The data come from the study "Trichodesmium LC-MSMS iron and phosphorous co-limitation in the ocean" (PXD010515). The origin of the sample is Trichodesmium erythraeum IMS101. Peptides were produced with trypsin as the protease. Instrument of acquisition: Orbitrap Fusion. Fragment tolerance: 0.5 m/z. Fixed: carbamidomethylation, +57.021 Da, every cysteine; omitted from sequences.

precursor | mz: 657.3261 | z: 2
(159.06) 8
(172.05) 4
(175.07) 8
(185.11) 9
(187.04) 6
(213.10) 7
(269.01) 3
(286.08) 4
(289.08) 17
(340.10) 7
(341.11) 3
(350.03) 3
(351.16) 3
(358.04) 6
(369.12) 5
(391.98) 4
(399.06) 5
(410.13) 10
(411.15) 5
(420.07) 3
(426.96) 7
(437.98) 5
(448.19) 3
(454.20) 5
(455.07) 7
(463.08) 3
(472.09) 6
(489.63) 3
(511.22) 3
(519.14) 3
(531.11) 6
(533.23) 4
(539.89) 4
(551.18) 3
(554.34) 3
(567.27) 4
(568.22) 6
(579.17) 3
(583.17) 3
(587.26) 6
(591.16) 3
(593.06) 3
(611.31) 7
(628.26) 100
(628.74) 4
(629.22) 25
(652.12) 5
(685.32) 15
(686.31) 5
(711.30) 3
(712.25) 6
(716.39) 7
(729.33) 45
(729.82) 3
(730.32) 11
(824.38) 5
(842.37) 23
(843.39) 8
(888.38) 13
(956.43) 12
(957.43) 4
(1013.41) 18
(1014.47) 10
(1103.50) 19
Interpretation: DANGNLTPLENR
Probability: 0.99
Modifications: none
Molecular formula: C53H88N18O21
Precursor error: +0.4 ppm
Share of listed intensity explained: 58%
Bond coverage: 9 of 11
Source protein: Alanine--tRNA ligase (alaS, Q10VG8)
Residues: 209-220
Protein's organism: Trichodesmium erythraeum
Measured neutral mass: 1312.638 Da
Ions assigned:
(159.06) 8 "a2"
(172.05) 4 "?"
(175.07) 8 "y1"
(185.11) 9 "?"
(187.04) 6 "b2"
(213.10) 7 "?"
(269.01) 3 "?"
(286.08) 4 "?"
(289.08) 17 "y2"
(340.10) 7 "b4-H2O"
(341.11) 3 "?"
(350.03) 3 "?"
(351.16) 3 "?"
(358.04) 6 "b4"
(369.12) 5 "?"
(391.98) 4 "?"
(399.06) 5 "?"
(410.13) 10 "?"
(411.15) 5 "?"
(420.07) 3 "?"
(426.96) 7 "?"
(437.98) 5 "?"
(448.19) 3 "?"
(454.20) 5 "b5-H2O"
(455.07) 7 "b5-NH3"
(463.08) 3 "?"
(472.09) 6 "b5"
(489.63) 3 "?"
(511.22) 3 "?"
(519.14) 3 "?"
(531.11) 6 "y4"
(533.23) 4 "?"
(539.89) 4 "?"
(551.18) 3 "?"
(554.34) 3 "?"
(567.27) 4 "b6-H2O"
(568.22) 6 "b6-NH3"
(579.17) 3 "?"
(583.17) 3 "?"
(587.26) 6 "?"
(591.16) 3 "?"
(593.06) 3 "?"
(611.31) 7 "y5-NH3"
(628.26) 100 "y5"
(628.74) 4 "?"
(629.22) 25 "?"
(652.12) 5 "?"
(685.32) 15 "?"
(686.31) 5 "?"
(711.30) 3 "y6-H2O"
(712.25) 6 "y6-NH3"
(716.39) 7 "?"
(729.33) 45 "y6"
(729.82) 3 "?"
(730.32) 11 "?"
(824.38) 5 "y7-H2O"
(842.37) 23 "y7"
(843.39) 8 "y7 13C"
(888.38) 13 "?"
(956.43) 12 "y8"
(957.43) 4 "y8 13C"
(1013.41) 18 "y9"
(1014.47) 10 "y9 13C"
(1103.50) 19 "?"